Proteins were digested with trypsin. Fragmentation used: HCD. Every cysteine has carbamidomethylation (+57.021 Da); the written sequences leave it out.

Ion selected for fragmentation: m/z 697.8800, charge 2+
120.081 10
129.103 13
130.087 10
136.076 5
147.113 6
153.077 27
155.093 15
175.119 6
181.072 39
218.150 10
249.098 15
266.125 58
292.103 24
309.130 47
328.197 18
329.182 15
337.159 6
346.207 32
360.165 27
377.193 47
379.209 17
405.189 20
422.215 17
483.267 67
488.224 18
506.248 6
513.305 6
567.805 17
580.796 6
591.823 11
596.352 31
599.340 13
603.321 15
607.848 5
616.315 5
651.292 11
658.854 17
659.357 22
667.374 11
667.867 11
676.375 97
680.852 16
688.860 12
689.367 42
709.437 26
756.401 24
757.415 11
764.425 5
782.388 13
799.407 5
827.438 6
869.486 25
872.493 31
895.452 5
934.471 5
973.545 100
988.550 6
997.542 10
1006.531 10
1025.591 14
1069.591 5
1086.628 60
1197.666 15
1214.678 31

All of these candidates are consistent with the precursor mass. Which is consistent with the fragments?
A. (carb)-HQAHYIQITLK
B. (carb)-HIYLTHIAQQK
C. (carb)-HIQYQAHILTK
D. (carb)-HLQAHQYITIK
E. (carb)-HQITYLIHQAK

(carb)-HQITYLIHQAK, choice E. b and y ions matched to peaks: 6 for A, 4 for B, 6 for C, 6 for D and 15 for E.

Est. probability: 0.99
Explained peaks:
y1 +K: 147.11
y2 +A: 218.15
y3 +Q: 346.21
y4 +H: 483.27
y5 +I: 596.35
y6 +L: 709.44
y7 +Y: 872.49
y8 +T: 973.55
y9 +I: 1086.63
y10 +Q: 1214.68
y10^2: 607.85
b1 +(carb)-H: 181.07
b2 +Q: 309.13
b3 +I: 422.22
b6 +TYL: 799.41
y1-H2O: 129.10
y1-NH3: 130.09
y3-H2O: 328.20
y3-NH3: 329.18
y9-NH3: 1069.59
y10-NH3: 1197.67
y10-NH3^2: 599.34
b2-NH3: 292.10
b3-NH3: 405.19
b6-NH3: 782.39
b9-NH3^2: 580.80
b10-NH3^2: 616.32
a1: 153.08
precursor-NH3^2: 689.37
int. HQ: 266.13
int. HQA: 337.16
int. IHQ: 379.21
Y immonium: 136.08